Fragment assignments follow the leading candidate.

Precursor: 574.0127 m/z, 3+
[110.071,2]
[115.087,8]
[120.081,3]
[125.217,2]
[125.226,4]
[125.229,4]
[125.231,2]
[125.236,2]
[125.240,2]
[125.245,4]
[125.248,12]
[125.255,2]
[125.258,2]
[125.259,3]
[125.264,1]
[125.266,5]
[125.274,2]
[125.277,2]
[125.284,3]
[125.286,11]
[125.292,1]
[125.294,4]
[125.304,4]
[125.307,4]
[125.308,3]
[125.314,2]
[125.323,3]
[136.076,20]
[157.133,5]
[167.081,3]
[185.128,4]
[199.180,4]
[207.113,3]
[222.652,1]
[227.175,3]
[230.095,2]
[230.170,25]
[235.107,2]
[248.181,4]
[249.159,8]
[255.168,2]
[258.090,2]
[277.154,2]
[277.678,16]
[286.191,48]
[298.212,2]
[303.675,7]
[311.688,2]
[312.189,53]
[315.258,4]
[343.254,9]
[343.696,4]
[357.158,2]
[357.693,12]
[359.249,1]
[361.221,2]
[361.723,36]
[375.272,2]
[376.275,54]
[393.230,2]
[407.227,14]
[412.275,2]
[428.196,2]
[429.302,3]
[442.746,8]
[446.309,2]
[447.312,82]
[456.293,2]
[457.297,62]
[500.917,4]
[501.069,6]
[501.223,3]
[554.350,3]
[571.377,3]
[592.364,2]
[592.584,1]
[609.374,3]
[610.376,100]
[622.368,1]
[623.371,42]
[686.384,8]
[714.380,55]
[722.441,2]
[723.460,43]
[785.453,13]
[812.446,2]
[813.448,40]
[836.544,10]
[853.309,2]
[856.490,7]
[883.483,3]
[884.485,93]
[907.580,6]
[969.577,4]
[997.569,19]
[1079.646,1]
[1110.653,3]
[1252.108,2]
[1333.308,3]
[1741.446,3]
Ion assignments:
ion	m/z
y1	376.275
y2	447.312
y3	610.376
y4	723.460
y5	836.544
y6	907.580
b1	343.254
b2	457.297
b3	554.350
b4	714.380
b5	813.448
b6	884.485
b7	997.569
b8	1110.653
y1-NH3	359.249
y3-H2O	592.364
a1	315.258
a2	429.302
a4	686.384
a5	785.453
a6	856.490
a7	969.577
int(AI-CO)	157.133
int(AI)	185.128
int(IL-CO)	199.180
int(YA-CO)	207.113
int(IL)	227.175
int(PC[+57.0215]-CO)	230.095
int(YA)	235.107
int(LY-CO)	249.159
int(PC[+57.0215])	258.090
int(LY)	277.154
int(AIL)	298.212
int(PC[+57.0215]V)	357.158
int(PC[+57.0215]VA)	428.196
imm. Y	136.076
intact tag	230.170
Likeliest peptide: [+229.1629]-LNPC[+57.0215]VAILYAK[+229.1629] - almost certain, 99%
Modifications: a TMT 6/10/11-plex tag on the N-terminus, carbamidomethylation on C4 and a TMT 6/10/11-plex tag on K11
Molecular formula: C74[13C]8H136N16[15N]2O19S
Theoretical neutral mass: 1719.0159 Da
Mass error: +0.2 ppm
Share of listed intensity explained: 64%
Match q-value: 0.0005
Protein: ST13 Hsp70 interacting protein (st13, A0A8C5F3W4)
Residues: 140-150
Taxon: Gadus morhua
Precursor neutral mass: 1719.016 Da

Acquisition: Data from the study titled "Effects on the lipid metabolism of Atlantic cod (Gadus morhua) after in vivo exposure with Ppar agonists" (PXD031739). The analysed material came from Gadus morhua. Liver lysed in urea, trypsin digested, TMT 10-plex labelled, high-pH reversed-phase fractionated into 8 fractions, 2-hour nano-LC gradient, Q Exactive HF. Conditions of this sample: material: liver. Protein digestion was performed with trypsin. Precursors were fragmented using HCD.